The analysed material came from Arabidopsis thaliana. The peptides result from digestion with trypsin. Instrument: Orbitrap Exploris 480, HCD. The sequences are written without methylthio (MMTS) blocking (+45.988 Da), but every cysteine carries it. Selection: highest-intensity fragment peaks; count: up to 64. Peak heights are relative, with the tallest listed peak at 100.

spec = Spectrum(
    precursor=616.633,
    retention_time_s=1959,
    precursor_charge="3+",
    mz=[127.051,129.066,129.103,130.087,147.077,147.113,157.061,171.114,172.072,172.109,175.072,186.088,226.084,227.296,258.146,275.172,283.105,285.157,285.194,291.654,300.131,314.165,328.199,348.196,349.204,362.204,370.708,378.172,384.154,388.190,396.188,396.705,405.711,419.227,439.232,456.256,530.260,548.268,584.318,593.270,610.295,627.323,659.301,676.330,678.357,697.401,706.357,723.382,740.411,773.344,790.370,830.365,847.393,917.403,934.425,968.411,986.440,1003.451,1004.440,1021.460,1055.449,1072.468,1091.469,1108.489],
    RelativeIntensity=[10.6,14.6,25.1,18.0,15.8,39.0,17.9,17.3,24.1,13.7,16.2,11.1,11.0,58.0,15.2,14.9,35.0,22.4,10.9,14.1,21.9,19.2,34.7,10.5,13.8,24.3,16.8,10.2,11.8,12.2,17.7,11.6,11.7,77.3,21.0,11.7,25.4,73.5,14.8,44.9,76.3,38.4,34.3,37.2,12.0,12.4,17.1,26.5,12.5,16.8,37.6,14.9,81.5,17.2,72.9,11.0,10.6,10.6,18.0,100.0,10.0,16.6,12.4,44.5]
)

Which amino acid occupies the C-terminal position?
Lysine, K.

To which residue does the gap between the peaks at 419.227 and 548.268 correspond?
The separation is 129.041, consistent with glutamate (E) at residue mass 129.043.

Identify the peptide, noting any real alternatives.
LGR(cit)QGNLSSSGNQEGSQK (90%)

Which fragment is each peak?
- y1-H2O, 129.103
- y1-NH3, 130.087
- int(SS-CO), 147.077
- y1, 147.113
- int(SS-H2O), 157.061
- b2, 171.114
- int(GN), 172.072
- int(SS), 175.072
- int(QG), 186.088
- y2-NH3, 258.146
- y2, 275.172
- int(GNL), 285.157
- int(QGN), 300.131
- b6^2, 314.165
- b3, 328.199
- y3, 362.204
- b7^2, 370.708
- b8-NH3^2, 405.711
- y4, 419.227
- b4-NH3, 439.232
- b4, 456.256
- y5-H2O, 530.260
- y5, 548.268
- b6-NH3, 610.295
- b6, 627.323
- y6-NH3, 659.301
- y6, 676.330
- b7-NH3, 723.382
- b7, 740.411
- y7-NH3, 773.344
- y7, 790.370
- y8-NH3, 830.365
- y8, 847.393
- y9-NH3, 917.403
- y9, 934.425
- y10-H2O, 1003.451
- y10-NH3, 1004.440
- y10, 1021.460
- y11-NH3, 1091.469
- y11, 1108.489

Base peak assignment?
m/z 1021.460: y10, the last 10 residues (SSGNQEGSQK), charge 1+.

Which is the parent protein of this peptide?
Filaggrin-2 (FLG2, Q5D862, Homo sapiens), residues 162 to 179.

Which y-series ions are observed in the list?
y1, y2, y3, y4, y5, y6, y7, y8, y9, y10 and y11.

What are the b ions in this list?
b2, b3, b4, b6 and b7.